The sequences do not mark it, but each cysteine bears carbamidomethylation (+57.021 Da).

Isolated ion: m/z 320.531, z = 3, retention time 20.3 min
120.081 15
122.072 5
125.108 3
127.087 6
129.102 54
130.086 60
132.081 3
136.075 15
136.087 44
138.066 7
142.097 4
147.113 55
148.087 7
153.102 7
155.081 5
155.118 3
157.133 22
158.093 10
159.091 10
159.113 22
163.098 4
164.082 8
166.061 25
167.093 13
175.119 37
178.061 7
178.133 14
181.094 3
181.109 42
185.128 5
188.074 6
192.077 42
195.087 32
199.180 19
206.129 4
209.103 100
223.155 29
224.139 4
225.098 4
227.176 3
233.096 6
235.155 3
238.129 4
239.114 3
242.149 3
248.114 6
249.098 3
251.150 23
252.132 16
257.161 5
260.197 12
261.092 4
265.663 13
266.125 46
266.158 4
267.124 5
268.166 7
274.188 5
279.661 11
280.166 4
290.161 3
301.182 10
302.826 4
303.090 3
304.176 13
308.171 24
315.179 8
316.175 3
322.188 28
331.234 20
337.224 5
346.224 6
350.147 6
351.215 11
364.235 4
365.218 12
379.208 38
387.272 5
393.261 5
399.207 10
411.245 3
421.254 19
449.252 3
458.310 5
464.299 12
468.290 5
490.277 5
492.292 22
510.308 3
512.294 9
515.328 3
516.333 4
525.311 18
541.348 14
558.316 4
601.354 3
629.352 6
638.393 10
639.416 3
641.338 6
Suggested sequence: AHLLGHAIK
Confidence: high, 99%
Modified residues: none; Chemical formula: C44H74N14O10; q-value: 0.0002; From protein: Threonine--tRNA ligase (thrS, B4ETK6); Organism: Proteus mirabilis; Observed mass: 958.571 Da; Termini: one end was not made by the enzyme
Peak assignments: 209.103 [b2], 130.086 [y1-NH3], 147.113 [y1], 129.102 [y1-H2O], 266.125 [GHA internal], 181.109 [a2], 379.208 [LGHA internal], 322.188 [b3], 308.171 [LGH internal], 492.292 [b5], 331.234 [y3], 421.254 [HLLG internal], 525.311 [y5], 304.176 [b3-H2O], 260.197 [y2], 464.299 [a5], 638.393 [y6], 315.179 [b6 2+], 629.352 [b6], 468.290 [y4], 364.235 [HLL internal], 601.354 [a6]

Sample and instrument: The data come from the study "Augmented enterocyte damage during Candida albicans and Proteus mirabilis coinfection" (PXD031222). Species listed for the study: Candida albicans and Proteus mirabilis HI4320. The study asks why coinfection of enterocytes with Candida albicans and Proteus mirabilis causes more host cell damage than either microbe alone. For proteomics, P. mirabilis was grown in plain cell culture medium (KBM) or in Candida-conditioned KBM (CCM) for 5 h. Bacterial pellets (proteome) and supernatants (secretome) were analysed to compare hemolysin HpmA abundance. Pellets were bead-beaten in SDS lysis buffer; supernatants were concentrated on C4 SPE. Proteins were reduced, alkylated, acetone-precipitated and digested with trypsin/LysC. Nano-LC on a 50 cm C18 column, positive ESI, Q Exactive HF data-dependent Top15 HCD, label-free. Conditions of this sample: strain: HI4320; medium: KBM cell culture medium; treatment: none (unconditioned medium); time: 5 h. Digestion of the proteins employed trypsin. Acquisition instrument: Q Exactive HF.